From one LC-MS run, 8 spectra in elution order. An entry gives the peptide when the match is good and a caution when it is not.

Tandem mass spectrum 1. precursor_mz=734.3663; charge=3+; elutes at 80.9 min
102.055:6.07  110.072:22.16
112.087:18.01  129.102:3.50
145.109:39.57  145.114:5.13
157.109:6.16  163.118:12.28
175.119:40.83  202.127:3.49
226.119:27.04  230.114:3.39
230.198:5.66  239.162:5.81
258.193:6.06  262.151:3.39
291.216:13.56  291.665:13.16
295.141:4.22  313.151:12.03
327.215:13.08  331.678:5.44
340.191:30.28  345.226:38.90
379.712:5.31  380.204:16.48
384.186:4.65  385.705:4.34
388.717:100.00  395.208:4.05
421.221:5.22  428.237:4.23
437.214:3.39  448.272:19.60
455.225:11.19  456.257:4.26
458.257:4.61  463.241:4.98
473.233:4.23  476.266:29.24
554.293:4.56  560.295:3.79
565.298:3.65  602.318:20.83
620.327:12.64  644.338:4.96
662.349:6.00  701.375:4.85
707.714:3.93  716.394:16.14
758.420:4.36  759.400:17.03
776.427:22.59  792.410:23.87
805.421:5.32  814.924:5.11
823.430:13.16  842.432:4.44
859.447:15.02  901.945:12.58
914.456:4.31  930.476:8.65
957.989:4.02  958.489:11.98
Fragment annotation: 175.119 -> y1 | 291.665 -> y4 2+ | 340.191 -> y5 2+ | 776.427 -> y6 | 388.717 -> y6 2+ | 258.193 -> b1 | 345.226 -> b2 | 476.266 -> b3 | 701.375 -> b5 | 859.447 -> b7 | 930.476 -> b8 | 157.109 -> y1-H2O | 428.237 -> y3-NH3 | 565.298 -> y4-NH3 | 662.349 -> y5-NH3 | 331.678 -> y5-NH3 2+ | 759.400 -> y6-NH3 | 380.204 -> y6-NH3 2+ | 327.215 -> b2-H2O | 458.257 -> b3-H2O | 230.198 -> a1 | 448.272 -> a3 | 226.119 -> internal PQ | 230.114 -> internal SAA | 295.141 -> internal PQS-H2O | 313.151 -> internal PQS | 384.186 -> internal PQSA | 455.225 -> internal PQSAA | 554.293 -> internal PQSAAV | 602.318 -> internal PPHNR | 110.072 -> imm H | 112.087 -> imm R-NH3 | 145.109 -> tag ion
Candidate sequences: {"[+144.1021]-LSMPQSAAVNTT[+79.9663]PPHNRR": "fairly high"}
Molecular formula: C86[13C]3H150N30[15N]O30PS; Precursor mass error: +3.5 ppm; Intensity explained: 73%

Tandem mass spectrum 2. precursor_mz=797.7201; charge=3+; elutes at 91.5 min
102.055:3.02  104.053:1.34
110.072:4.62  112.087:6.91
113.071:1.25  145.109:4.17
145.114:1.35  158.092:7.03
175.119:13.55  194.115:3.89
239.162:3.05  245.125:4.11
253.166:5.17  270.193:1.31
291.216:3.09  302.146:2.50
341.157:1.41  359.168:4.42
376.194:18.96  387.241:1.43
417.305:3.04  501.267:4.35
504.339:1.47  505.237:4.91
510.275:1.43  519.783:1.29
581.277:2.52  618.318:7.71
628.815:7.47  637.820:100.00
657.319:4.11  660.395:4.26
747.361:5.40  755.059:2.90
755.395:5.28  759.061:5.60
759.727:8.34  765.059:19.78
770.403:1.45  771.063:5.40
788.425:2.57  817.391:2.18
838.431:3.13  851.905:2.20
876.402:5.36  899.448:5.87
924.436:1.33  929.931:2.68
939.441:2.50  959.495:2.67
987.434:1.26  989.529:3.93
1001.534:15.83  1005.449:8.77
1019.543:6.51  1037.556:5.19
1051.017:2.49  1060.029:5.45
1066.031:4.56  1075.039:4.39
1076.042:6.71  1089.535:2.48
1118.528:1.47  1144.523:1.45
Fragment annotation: 175.119 -> y1 | 376.194 -> y4 | 505.237 -> y5 | 618.318 -> y6 | 747.361 -> y7 | 876.402 -> y8 | 1005.449 -> y9 | 581.277 -> y10 2+ | 637.820 -> y11 2+ | 817.391 -> y14 2+ | 417.305 -> b1 | 504.339 -> b2 | 158.092 -> y1-NH3 | 245.125 -> y2-NH3 | 302.146 -> y3-NH3 | 359.168 -> y4-NH3 | 987.434 -> y9-H2O | 1144.523 -> y10-NH3 | 628.815 -> y11-H2O 2+ | 851.905 -> y15-H3PO4 2+ | 660.395 -> b4-H3PO4 | 387.241 -> b5-H3PO4 2+ | 1019.543 -> b7-H3PO4 | 510.275 -> b7-H3PO4 2+ | 838.431 -> b12-H3PO4 2+ | 959.495 -> b14-H3PO4 2+ | 1060.029 -> b17-H3PO4 2+ | 765.059 -> p-H3PO4 3+ | 270.193 -> internal IR | 102.055 -> imm E | 104.053 -> imm M | 112.087 -> imm R-NH3 | 145.109 -> tag ion
Candidate sequences: {"[+144.1021]-K[+144.1021]SSS[+79.9663]LMDIREEELEGGSR": "medium", "[+144.1021]-K[+144.1021]SS[+79.9663]SLMDIREEELEGGSR": "very low"}

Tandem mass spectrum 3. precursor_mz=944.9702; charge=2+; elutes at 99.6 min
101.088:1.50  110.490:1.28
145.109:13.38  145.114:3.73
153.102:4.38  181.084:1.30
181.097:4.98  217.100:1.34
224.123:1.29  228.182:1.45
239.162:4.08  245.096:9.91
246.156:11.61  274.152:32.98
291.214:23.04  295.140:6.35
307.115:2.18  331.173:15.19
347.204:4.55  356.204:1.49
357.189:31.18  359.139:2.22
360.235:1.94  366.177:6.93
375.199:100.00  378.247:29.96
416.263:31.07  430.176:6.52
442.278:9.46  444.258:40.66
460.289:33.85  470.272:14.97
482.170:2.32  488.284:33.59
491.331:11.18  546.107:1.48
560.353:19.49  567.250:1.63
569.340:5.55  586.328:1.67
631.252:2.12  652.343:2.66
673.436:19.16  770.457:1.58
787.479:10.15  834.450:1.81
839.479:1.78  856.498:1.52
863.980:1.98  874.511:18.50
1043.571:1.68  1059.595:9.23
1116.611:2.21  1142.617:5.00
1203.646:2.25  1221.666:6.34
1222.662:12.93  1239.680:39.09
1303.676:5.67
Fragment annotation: 291.214 -> y1 | 378.247 -> y2 | 491.331 -> y3 | 274.152 -> b1 | 375.199 -> b2 | 488.284 -> b3 | 360.235 -> y2-H2O | 560.353 -> y4-H3PO4 | 673.436 -> y5-H3PO4 | 787.479 -> y6-H3PO4 | 874.511 -> y7-H3PO4 | 1059.595 -> y9-H3PO4 | 1303.676 -> y11-H3PO4 | 652.343 -> y11-H3PO4 2+ | 357.189 -> b2-H2O | 470.272 -> b3-H2O | 246.156 -> a1 | 347.204 -> a2 | 460.289 -> a3 | 217.100 -> internal PM[+15.9949]-CO | 245.096 -> internal PM[+15.9949] | 359.139 -> internal PM[+15.9949]N | 430.176 -> internal PM[+15.9949]NA | 631.252 -> internal PM[+15.9949]NASN | 145.109 -> tag ion
Candidate sequences: {"[+144.1021]-ETIPM[+15.9949]NASNLS[+79.9663]LSK[+144.1021]": "high"}
Molecular formula: C71[13C]6H134N19[15N]2O29PS; Precursor mass error: +0.1 ppm; Intensity explained: 66%

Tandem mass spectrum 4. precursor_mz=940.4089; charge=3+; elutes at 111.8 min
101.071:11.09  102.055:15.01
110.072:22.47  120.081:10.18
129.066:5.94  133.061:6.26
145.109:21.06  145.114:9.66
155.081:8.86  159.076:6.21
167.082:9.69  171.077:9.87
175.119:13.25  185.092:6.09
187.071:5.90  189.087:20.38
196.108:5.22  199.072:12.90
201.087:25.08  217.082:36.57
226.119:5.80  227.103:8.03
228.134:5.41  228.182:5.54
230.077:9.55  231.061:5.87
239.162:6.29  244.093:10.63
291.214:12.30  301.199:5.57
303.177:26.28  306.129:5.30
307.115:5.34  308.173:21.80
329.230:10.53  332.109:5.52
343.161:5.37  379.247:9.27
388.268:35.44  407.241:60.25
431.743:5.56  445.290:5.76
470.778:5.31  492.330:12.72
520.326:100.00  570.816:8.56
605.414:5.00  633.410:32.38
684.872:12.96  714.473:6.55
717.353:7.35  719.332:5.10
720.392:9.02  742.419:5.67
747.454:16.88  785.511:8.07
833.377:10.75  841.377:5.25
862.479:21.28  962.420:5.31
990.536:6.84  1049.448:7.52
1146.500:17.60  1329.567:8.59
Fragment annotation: 306.129 -> y3 | 719.332 -> y7 | 833.377 -> y8 | 962.420 -> y9 | 1049.448 -> y10 | 1146.500 -> y11 | 308.173 -> b1 | 407.241 -> b2 | 520.326 -> b3 | 633.410 -> b4 | 747.454 -> b5 | 862.479 -> b6 | 990.536 -> b7 | 201.087 -> y2-H2O | 1329.567 -> y14-H3PO4 | 379.247 -> a2 | 492.330 -> a3 | 605.414 -> a4 | 129.066 -> internal GA | 159.076 -> internal TG | 167.082 -> internal PS-H2O | 185.092 -> internal PS | 187.071 -> internal AD | 189.087 -> internal DT-CO | 199.072 -> internal DT-H2O | 217.082 -> internal DT | 228.134 -> internal LN | 230.077 -> internal ND | 231.061 -> internal DD | 244.093 -> internal DQ | 332.109 -> internal DDT | 343.161 -> internal LND | 101.071 -> imm Q | 102.055 -> imm E | 145.109 -> tag ion
Candidate sequences: {"[+144.1021]-YVLLNDQADDTGGS[+79.9663]PSENRGAESEA": "fairly high", "[+144.1021]-YVLLNDQADDT[+79.9663]GGSPSENRGAESEA": "very low"}
Molecular formula: C109[13C]3H176N32[15N]O50P; Precursor mass error: -0.1 ppm; Intensity explained: 66%

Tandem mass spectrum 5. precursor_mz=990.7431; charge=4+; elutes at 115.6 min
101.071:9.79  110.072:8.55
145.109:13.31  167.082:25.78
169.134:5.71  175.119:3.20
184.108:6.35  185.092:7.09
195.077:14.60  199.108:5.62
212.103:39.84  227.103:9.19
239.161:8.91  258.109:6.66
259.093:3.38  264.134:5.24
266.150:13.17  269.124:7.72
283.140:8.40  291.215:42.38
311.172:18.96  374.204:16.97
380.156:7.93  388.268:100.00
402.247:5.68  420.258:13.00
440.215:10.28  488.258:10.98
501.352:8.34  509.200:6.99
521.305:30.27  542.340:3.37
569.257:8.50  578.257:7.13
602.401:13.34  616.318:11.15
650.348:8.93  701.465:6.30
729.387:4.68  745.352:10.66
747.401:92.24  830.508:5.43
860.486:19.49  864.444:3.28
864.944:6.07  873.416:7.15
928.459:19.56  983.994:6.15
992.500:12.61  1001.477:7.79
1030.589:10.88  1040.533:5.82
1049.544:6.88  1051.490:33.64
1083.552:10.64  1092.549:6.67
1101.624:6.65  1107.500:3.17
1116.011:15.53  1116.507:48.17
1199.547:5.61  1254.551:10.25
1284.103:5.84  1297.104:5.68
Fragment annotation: 291.215 -> y1 | 420.258 -> y2 | 521.305 -> y3 | 650.348 -> y4 | 747.401 -> y5 | 374.204 -> y5 2+ | 860.486 -> y6 | 1030.589 -> y8 | 1101.624 -> y9 | 488.258 -> b3 | 616.318 -> b4 | 745.352 -> b5 | 873.416 -> b6 | 1001.477 -> b7 | 1116.507 -> b8 | 864.444 -> b12 2+ | 992.500 -> b14 2+ | 402.247 -> y2-H2O | 729.387 -> y5-H2O | 983.994 -> b14-NH3 2+ | 1040.533 -> b15-NH3 2+ | 1083.552 -> b16-H3PO4 2+ | 167.082 -> internal PS-H2O | 185.092 -> internal PS | 199.108 -> internal PE-CO | 227.103 -> internal PE | 258.109 -> internal QE | 283.140 -> internal PGQ | 101.071 -> imm Q | 145.109 -> tag ion | 864.944 -> b12 2+ iso1
Candidate sequences: {"[+144.1021]-SQQQEQQDPLEK[+144.1021]QQLS[+79.9663]PSPGQEAGILPETEK[+144.1021]": "medium", "[+144.1021]-SQQQEQQDPLEK[+144.1021]QQLSPS[+79.9663]PGQEAGILPETEK[+144.1021]": "very low"}

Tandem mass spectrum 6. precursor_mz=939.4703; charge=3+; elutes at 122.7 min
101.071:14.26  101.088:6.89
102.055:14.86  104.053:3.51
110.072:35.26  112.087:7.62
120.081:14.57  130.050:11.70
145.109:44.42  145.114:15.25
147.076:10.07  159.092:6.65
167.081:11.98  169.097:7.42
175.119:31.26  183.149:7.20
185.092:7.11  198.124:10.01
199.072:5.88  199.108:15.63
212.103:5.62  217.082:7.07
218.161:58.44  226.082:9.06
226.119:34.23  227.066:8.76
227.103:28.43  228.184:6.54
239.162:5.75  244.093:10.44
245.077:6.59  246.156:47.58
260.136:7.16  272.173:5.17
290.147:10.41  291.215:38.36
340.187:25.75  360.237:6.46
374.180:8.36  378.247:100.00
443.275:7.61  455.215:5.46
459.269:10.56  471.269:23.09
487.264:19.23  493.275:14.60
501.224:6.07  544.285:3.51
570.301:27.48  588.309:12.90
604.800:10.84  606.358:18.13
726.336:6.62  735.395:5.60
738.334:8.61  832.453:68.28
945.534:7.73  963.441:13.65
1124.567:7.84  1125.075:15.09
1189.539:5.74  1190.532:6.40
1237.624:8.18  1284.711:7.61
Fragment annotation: 291.215 -> y1 | 378.247 -> y2 | 493.275 -> y3 | 606.358 -> y4 | 735.395 -> y5 | 832.453 -> y6 | 945.534 -> y7 | 1284.711 -> y10 | 246.156 -> b1 | 471.269 -> b3 | 360.237 -> y2-H2O | 1124.567 -> y19-H3PO4 2+ | 604.800 -> b10-H3PO4 2+ | 218.161 -> a1 | 443.275 -> a3 | 169.097 -> internal PA | 198.124 -> internal PQ-CO | 199.108 -> internal PE-CO | 226.119 -> internal PQ | 227.103 -> internal PE | 340.187 -> internal PEL | 455.215 -> internal PELD | 501.224 -> internal PC[+57.0215]SR | 726.336 -> internal PQPC[+57.0215]SR | 101.071 -> imm Q | 102.055 -> imm E | 112.087 -> imm R-NH3 | 145.109 -> tag ion | 1125.075 -> y19-H3PO4 2+ iso1
Candidate sequences: {"[+144.1021]-TPQPC[+57.0215]SRPAS[+79.9663]PEPELLPELDSK[+144.1021]": "medium", "[+144.1021]-TPQPC[+57.0215]S[+79.9663]RPASPEPELLPELDSK[+144.1021]": "very low"}

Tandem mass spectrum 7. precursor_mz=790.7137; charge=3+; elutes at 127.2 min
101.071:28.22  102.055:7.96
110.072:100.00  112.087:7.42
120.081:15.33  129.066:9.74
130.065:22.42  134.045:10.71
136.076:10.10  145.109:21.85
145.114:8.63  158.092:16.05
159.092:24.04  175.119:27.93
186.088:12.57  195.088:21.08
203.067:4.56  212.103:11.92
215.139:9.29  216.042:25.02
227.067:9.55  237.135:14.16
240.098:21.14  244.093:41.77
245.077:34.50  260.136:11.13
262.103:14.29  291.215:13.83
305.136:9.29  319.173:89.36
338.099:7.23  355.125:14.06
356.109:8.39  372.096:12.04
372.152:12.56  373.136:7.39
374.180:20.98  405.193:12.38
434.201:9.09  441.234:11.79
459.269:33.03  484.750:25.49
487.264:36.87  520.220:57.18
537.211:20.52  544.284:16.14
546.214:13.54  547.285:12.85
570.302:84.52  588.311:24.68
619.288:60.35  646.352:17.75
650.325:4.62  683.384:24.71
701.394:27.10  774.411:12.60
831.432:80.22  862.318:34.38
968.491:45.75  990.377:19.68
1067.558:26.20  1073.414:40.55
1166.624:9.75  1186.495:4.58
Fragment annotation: 175.119 -> y1 | 319.173 -> y3 | 434.201 -> y4 | 547.285 -> y5 | 646.352 -> y6 | 774.411 -> y7 | 831.432 -> y8 | 968.491 -> y9 | 484.750 -> y9 2+ | 1067.558 -> y10 | 1166.624 -> y11 | 405.193 -> b2 | 520.220 -> b3 | 619.288 -> b4 | 862.318 -> b5 | 990.377 -> b6 | 158.092 -> y1-NH3 | 1073.414 -> b7-H2O | 1186.495 -> b8-H2O | 186.088 -> internal GQ | 195.088 -> internal HG | 203.067 -> internal DS | 215.139 -> internal TL | 227.067 -> internal ED-H2O | 237.135 -> internal VH | 245.077 -> internal ED | 372.096 -> internal Y[+79.9663]Q | 101.071 -> imm Q | 102.055 -> imm E | 110.072 -> imm H | 112.087 -> imm R-NH3 | 136.076 -> imm Y | 216.042 -> imm Y(ph) | 145.109 -> tag ion
Candidate sequences: {"[+144.1021]-MEDVY[+79.9663]QTLVVHGQVLDSGR": "high"}
Molecular formula: C96[13C]3H161N27[15N]O35PS; Precursor mass error: -0.7 ppm; Intensity explained: 61%

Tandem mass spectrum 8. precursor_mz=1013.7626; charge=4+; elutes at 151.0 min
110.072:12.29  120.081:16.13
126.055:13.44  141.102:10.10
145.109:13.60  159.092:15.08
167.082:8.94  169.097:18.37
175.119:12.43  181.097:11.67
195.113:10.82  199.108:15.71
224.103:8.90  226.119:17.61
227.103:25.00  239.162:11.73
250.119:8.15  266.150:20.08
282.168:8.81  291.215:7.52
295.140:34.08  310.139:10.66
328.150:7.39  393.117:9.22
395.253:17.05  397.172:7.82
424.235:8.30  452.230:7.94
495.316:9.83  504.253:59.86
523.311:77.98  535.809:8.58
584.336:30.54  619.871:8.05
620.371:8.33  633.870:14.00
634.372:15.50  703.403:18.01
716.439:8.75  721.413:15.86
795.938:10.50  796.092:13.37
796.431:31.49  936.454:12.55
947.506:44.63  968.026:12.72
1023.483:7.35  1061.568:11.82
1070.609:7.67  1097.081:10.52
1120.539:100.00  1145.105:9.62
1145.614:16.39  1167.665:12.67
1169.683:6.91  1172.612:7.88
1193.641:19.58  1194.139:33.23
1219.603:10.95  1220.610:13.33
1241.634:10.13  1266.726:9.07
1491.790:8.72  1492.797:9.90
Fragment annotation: 175.119 -> y1 | 504.253 -> y4 | 310.139 -> y5 2+ | 936.454 -> y8 | 1023.483 -> y9 | 1120.539 -> y10 | 1219.603 -> y11 | 1491.790 -> y12 | 795.938 -> y13 2+ | 968.026 -> y17 2+ | 1145.105 -> y20 2+ | 1193.641 -> y21 2+ | 796.092 -> y21 3+ | 282.168 -> b1 | 395.253 -> b2 | 523.311 -> b3 | 721.413 -> b5 | 947.506 -> b7 | 1172.612 -> b9 | 703.403 -> b5-H2O | 1241.634 -> b10-H3PO4 | 495.316 -> a3 | 141.102 -> internal PA-CO | 169.097 -> internal PA | 181.097 -> internal PT-H2O | 195.113 -> internal PP | 199.108 -> internal PT | 226.119 -> internal QP | 227.103 -> internal PE | 266.150 -> internal PPA | 328.150 -> internal TPE | 393.117 -> internal PQS[+79.9663] | 452.230 -> internal PPAW | 110.072 -> imm H | 120.081 -> imm F | 159.092 -> imm W | 145.109 -> tag ion | 796.431 -> y21 3+ iso1 | 1145.614 -> y20 2+ iso1 | 1194.139 -> y21 2+ iso1 | 1220.610 -> y11 iso1 | 1492.797 -> y12 iso1
Candidate sequences: {"[+144.1021]-HLQPTPEPQS[+79.9663]PTEPPAWGSSIVK[+144.1021]VPSGLFDTNNR": "fairly high", "[+144.1021]-HLQPTPEPQSPT[+79.9663]EPPAWGSSIVK[+144.1021]VPSGLFDTNNR": "very low"}
Molecular formula: C172[13C]6H276N47[15N]2O57P; Precursor mass error: +3.2 ppm; Intensity explained: 76%

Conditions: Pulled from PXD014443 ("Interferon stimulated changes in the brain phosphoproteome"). The origin of the sample is Mus musculus. Urea/thiourea lysis, reduction/alkylation, trypsin digestion, 4-plex iTRAQ labelling, phosphopeptide enrichment into single, multi and non-phosphorylated pools, offline HILIC fractionation (10 fractions), DDA on Q Exactive Plus. Sample details: material: primary astrocytes; extract: singly phosphorylated peptides; fraction: 2. Peptides were generated by digestion with trypsin.